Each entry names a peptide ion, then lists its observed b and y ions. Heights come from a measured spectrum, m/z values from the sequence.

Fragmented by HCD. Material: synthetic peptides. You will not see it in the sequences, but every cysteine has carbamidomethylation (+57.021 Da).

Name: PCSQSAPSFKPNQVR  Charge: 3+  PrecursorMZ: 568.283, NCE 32
175.119 162 y1
258.091 280 b2
307.174 83 y5²⁺
345.123 72 b3
371.222 113 y6²⁺
444.756 48 y7²⁺
473.181 91 b4
488.272 39 y8²⁺
516.289 42 y4
536.799 396 y9²⁺
560.213 52 b5
572.317 146 y10²⁺
613.342 999 y5
615.833 171 y11²⁺
631.250 167 b6
679.862 93 y12²⁺
723.378 543 y13²⁺
741.437 145 y6
803.394 358 y14²⁺
888.505 57 y7
962.404 53 b9
975.537 88 y8
1072.590 298 y9
1230.659 44 y11

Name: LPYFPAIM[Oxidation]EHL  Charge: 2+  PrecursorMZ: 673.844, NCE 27
211.144 187 b2
269.161 39 y2
374.207 218 b3
398.203 16 y3
413.710 146 y7²⁺
487.244 63 y8²⁺
521.276 236 b4
545.239 47 y4
568.776 18 y9²⁺
608.297 97 b10²⁺
617.302 660 y10²⁺
618.329 7 b5
658.323 32 y5
689.366 23 b6
729.360 44 y6
802.450 12 b7
826.413 999 y7
949.485 9 b8
973.481 283 y8
1078.528 13 b9
1136.544 242 y9
1233.597 30 y10

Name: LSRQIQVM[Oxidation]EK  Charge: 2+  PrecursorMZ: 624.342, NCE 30
147.113 737 y1
276.155 564 y2
357.224 101 b3
363.716 138 b6²⁺
413.251 84 b7²⁺
423.191 593 y3
486.768 104 b8²⁺
522.259 316 y4
598.367 385 b5
650.318 145 y5
726.426 955 b6
825.494 999 b7
891.460 94 y7
972.530 453 b8
1101.572 476 b9

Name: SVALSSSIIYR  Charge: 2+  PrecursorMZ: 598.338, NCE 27
175.119 33 y1
187.108 411 b2
258.145 630 b3
338.182 65 y2
371.229 99 b4
413.227 19 y7²⁺
451.266 80 y3
458.261 43 b5
469.769 16 y8²⁺
505.287 20 y9²⁺
545.293 4 b6
564.350 65 y4
651.382 138 y5
738.414 333 y6
825.446 999 y7
938.531 350 y8
1009.568 682 y9

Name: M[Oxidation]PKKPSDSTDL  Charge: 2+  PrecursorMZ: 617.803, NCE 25
132.102 30 y1
245.095 49 b2
247.129 140 y2
348.177 30 y3
373.190 40 b3
435.209 57 y4
444.218 36 b8²⁺
494.742 179 b9²⁺
495.759 160 y9²⁺
501.285 78 b4
552.255 999 b10²⁺
734.320 99 y7
800.397 67 b7
862.415 100 y8
887.429 31 b8
988.477 33 b9
990.510 92 y9
1087.563 50 y10

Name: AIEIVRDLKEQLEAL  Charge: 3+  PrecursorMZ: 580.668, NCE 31
132.102 927 y1
185.128 632 b2
203.139 517 y2
314.171 273 b3
427.255 71 b4
648.370 237 b11²⁺
657.375 144 y11²⁺
704.912 120 b12²⁺
713.917 212 y12²⁺
769.433 173 b13²⁺
778.438 999 y13²⁺
797.452 94 b7
804.951 96 b14²⁺
910.536 219 b8
943.546 79 y8

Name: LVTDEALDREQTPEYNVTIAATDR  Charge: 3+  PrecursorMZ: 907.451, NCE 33
175.119 396 y1
213.160 381 b2
314.207 63 b3
391.194 55 y3
462.231 160 y4
533.268 437 y5
558.277 46 b5
629.314 44 b6
646.352 267 y6
675.338 81 y12²⁺
747.400 999 y7
846.468 313 y8
932.463 147 y16²⁺
960.511 398 y9
987.476 41 b17²⁺
989.977 115 y17²⁺
1046.519 133 y18²⁺
1082.037 206 y19²⁺
1123.574 278 y10
1142.569 83 b10
1146.559 184 y20²⁺
1204.072 125 y21²⁺
1252.617 87 y11
1254.596 491 y22²⁺
1270.627 145 b11
1349.670 403 y12
1371.675 329 b12
1450.717 43 y13
1597.770 43 b14

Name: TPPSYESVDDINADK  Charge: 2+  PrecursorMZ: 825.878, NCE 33
147.113 171 y1
199.108 481 b2
262.140 252 y2
296.160 78 b3
333.177 183 y3
383.193 53 b4
445.217 58 y8²⁺
447.220 338 y4
560.304 315 y5
675.331 234 y6
678.302 9 y12²⁺
726.828 222 y13²⁺
762.330 15 b7
775.354 999 y14²⁺
790.358 268 y7
861.399 11 b8
889.426 114 y8
976.458 330 y9
1091.453 34 b10
1105.501 203 y10
1268.564 159 y11
1355.596 194 y12
1452.649 523 y13

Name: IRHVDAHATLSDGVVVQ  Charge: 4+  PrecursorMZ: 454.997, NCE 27
147.076 498 y1
246.145 202 y2
270.192 9 b2
334.514 8 b9³⁺
345.213 9 y3
372.209 6 b10³⁺
401.219 25 b11³⁺
407.251 8 b3
415.225 28 b7²⁺
439.562 25 b12³⁺
450.744 43 b8²⁺
458.569 50 b13³⁺
501.267 100 b9²⁺
506.320 11 b4
557.809 71 b10²⁺
563.299 5 y11²⁺
568.632 10 y16³⁺
601.325 46 b11²⁺
621.347 61 b5
658.839 112 b12²⁺
687.350 999 b13²⁺
692.384 21 b6
736.884 451 b14²⁺
786.418 71 b15²⁺
829.443 24 b7
900.480 22 b8
1001.528 8 b9
1114.612 6 b10
1373.692 5 b13

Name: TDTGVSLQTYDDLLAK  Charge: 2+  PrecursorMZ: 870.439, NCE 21
147.113 92 y1
217.082 83 b2
218.150 201 y2
318.130 89 b3
331.234 112 y3
375.151 213 b4
444.318 56 y4
474.219 762 b5
533.774 11 y9²⁺
559.345 67 y5
561.251 171 b6
633.832 22 y11²⁺
674.336 289 b7
683.367 31 y12²⁺
711.877 50 y13²⁺
762.401 465 y14²⁺
802.394 173 b8
819.915 17 y15²⁺
837.435 230 y7
903.442 74 b9
938.483 515 y8
1066.542 542 y9
1179.626 260 y10
1181.532 19 b11
1266.658 999 y11
1296.559 18 b12
1365.726 67 y12
1409.643 28 b13
1422.747 81 y13
1522.727 42 b14
1593.764 25 b15

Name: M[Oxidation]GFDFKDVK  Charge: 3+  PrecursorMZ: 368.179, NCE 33
147.113 999 y1
205.064 82 b2
245.155 28 y4²⁺
246.181 989 y2
318.689 204 y5²⁺
352.133 65 b3
361.208 390 y3
376.203 56 y6²⁺
467.159 47 b4
489.303 319 y4
636.372 50 y5
751.398 61 y6

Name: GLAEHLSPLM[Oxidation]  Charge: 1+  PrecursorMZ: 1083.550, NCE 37
166.053 190 y1
171.113 144 b2
242.150 116 b3
279.137 95 y2
376.190 148 y3
463.222 159 y4
508.251 999 b5
576.306 112 y5
621.336 558 b6
708.367 285 b7

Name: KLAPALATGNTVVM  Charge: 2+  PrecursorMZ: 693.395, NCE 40
150.058 999 y1
242.186 172 b2
249.127 997 y2
313.223 616 b3
333.221 37 b7²⁺
348.195 22 y3
383.745 42 b8²⁺
410.276 54 b4
481.313 262 b5
519.801 194 b11²⁺
594.397 630 b6
665.434 618 b7
766.482 308 b8
823.504 305 b9
937.547 430 b10
1038.594 424 b11
1137.663 77 b12